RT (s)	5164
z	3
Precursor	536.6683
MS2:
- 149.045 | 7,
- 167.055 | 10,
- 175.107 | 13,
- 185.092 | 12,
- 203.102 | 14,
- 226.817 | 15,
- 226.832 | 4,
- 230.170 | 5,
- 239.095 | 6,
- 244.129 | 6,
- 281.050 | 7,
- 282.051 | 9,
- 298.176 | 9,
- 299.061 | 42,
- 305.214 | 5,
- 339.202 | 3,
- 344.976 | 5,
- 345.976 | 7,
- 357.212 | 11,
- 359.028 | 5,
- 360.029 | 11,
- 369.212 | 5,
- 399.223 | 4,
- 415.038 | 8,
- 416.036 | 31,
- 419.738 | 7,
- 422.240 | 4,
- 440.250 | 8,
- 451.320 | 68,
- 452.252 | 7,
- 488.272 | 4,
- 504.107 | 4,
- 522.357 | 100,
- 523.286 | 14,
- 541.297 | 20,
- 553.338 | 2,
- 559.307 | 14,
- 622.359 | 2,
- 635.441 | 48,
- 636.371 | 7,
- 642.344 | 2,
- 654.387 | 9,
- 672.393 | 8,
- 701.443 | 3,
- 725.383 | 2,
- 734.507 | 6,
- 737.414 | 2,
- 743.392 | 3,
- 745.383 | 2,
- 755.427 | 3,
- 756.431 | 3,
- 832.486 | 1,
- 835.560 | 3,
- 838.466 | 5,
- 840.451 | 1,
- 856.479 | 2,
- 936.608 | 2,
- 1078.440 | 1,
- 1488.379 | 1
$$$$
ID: TTLTAAITTVLAK[TMTpro]
Match confidence: confident
Other candidates: none
PTMs: a TMTpro tag on K13
Monoisotopic mass: 1606.9830 Da
Precursor error: +0.0 ppm
Intensity explained: 58%
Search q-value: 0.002
Measured neutral mass: 1606.983 Da
Marked peaks:
y1: 451.320
y2: 522.357
y3: 635.441
y4: 734.507
y5: 835.560
y6: 936.608
b2: 203.102
b5: 488.272
b6: 559.307
b7: 672.393
b2-18: 185.092
b3-18: 298.176
b4-18: 399.223
b6-18: 541.297
b7-18: 654.387
b8-18: 755.427
b9-18: 856.479
a2: 175.107
internal TAA: 244.129
internal LTAA: 357.212
intact tag: 305.214

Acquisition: Enzyme: trypsin. Acquisition was done on Orbitrap Fusion Lumos.